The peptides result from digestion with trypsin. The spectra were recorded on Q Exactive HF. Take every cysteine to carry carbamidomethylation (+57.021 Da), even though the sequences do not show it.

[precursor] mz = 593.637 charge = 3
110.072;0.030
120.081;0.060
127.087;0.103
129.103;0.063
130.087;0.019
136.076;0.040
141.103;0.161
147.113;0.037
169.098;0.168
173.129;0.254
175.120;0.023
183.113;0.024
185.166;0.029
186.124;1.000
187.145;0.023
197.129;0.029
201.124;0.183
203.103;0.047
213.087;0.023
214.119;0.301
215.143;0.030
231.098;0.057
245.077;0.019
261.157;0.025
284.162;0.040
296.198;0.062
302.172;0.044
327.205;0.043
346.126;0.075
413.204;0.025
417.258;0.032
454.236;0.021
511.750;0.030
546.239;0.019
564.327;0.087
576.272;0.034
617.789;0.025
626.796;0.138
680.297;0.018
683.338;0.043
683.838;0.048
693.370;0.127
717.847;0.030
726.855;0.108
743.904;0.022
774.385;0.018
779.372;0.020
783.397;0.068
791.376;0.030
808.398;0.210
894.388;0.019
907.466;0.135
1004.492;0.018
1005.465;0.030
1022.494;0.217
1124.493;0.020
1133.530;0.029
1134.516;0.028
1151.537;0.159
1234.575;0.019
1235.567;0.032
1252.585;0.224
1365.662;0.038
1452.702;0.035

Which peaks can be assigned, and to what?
{"147.113": "y1 +K", "261.157": "y2 +N", "417.258": "y3 +R", "564.327": "y4 +F", "693.370": "y5 +E", "808.398": "y6 +D", "907.466": "y7 +V", "454.236": "y7++", "1022.494": "y8 +D", "511.750": "y8++", "1151.537": "y9 +E", "576.272": "y9++", "1252.585": "y10 +T", "626.796": "y10++", "1365.662": "y11 +L", "683.338": "y11++", "1452.702": "y12 +S", "726.855": "y12++", "783.397": "y13++ +I", "214.119": "b2 +NV", "327.205": "b3 +I", "129.103": "y1-H2O", "130.087": "y1-NH3", "791.376": "y6-NH3", "1004.492": "y8-H2O", "1005.465": "y8-NH3", "1133.530": "y9-H2O", "1134.516": "y9-NH3", "1234.575": "y10-H2O", "1235.567": "y10-NH3", "617.789": "y10-H2O++", "717.847": "y12-H2O++", "774.385": "y13-H2O++", "186.124": "a2", "173.129": "int(IS-CO)", "183.113": "int(IS-H2O)", "201.124": "int(IS)", "203.103": "int(TE-CO)", "213.087": "int(TE-H2O)", "231.098": "int(TE)", "245.077": "int(ED)", "284.162": "int(SLT-H2O)", "302.172": "int(SLT)", "346.126": "int(TED)", "120.081": "F immonium", "683.838": "y11++ M+1"}

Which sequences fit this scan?
NVISLTEDVDEFRNK
Conf.: 99%